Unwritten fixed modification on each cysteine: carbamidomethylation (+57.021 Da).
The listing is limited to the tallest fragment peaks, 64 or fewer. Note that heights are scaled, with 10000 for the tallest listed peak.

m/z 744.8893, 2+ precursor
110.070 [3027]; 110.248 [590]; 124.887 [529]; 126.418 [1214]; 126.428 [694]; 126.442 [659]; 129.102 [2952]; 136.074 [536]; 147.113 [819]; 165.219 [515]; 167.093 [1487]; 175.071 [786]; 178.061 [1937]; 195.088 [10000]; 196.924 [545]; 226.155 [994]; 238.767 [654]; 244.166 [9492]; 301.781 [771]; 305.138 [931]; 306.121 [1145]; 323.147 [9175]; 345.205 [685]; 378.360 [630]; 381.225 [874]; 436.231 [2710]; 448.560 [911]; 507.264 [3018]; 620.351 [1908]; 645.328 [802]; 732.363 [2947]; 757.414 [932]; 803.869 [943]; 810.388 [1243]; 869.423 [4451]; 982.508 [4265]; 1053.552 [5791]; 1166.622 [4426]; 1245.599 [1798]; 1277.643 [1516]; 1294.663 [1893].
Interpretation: GHQIALHSYTHPK (99%)
Chemical formula: C67H101N21O18; Mass error: +0.5 ppm; Share of listed intensity explained: 83%; Bonds covered: 10 of 12; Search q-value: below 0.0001; Protein: NodB homology domain-containing protein (SMACR_07191, A0A8S8ZTM7); Order not fixed by the main ion series: G1-H2, Y9-T10
Fragment assignments: 195.09: b2; 244.17: y2; 323.15: b3; 1053.55: y9; 869.42: y7; 1166.62: y10; 982.51: y8; 110.07: H immonium; 507.26: b5; 129.10: y1-H2O; 732.36: y6; 436.23: b4; 620.35: b6; 1245.60: b11; 1277.64: y11-NH3; 167.09: a2; 306.12: b3-NH3; 226.16: y2-H2O; 757.41: b7; 305.14: b3-H2O; 381.23: y3; 147.11: y1; 645.33: y5; 136.07: Y immonium

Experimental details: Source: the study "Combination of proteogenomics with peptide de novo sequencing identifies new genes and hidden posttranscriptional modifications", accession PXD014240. The specimen is from Sordaria macrospora. The digest was prepared with trypsin.